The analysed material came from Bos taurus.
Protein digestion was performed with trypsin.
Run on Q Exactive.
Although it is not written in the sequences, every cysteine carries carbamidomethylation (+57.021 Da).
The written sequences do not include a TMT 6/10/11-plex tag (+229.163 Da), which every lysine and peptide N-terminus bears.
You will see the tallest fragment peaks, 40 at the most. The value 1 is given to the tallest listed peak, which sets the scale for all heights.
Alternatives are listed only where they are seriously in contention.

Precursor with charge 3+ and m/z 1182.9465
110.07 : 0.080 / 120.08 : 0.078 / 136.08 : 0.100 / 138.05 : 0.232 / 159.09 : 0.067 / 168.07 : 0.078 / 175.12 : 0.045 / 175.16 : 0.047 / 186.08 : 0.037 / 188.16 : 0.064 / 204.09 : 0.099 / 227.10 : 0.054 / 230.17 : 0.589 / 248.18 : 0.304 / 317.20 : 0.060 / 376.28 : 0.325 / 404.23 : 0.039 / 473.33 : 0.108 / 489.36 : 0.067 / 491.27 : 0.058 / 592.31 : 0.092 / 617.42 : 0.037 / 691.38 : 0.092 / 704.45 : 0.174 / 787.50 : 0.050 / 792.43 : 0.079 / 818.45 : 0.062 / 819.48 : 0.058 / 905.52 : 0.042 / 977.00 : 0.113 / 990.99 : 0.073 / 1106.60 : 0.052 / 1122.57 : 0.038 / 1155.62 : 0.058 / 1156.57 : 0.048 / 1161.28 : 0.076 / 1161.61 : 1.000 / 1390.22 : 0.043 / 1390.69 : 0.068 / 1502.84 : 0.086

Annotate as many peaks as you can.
{"136.08": "imm. Y", "159.09": "imm. W", "230.17": "cleaved tag", "317.20": "b1", "376.28": "y1", "404.23": "b2", "489.36": "y2", "491.27": "b3", "592.31": "b4", "617.42": "y4", "691.38": "b5", "704.45": "y5", "792.43": "b6", "819.48": "y6", "905.52": "b7", "1106.60": "y8", "1122.57": "b9", "1161.61": "p-CH4SO+++", "1502.84": "y12"}

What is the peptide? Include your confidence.
  SSSTVTLGCLVSSYM[Oxidation]PEPVTVTWN[Deamidated]SGALK [0.85]
  SSSTVTLGCLVSSYMP[Oxidation]EPVTVTWN[Deamidated]SGALK [0.10]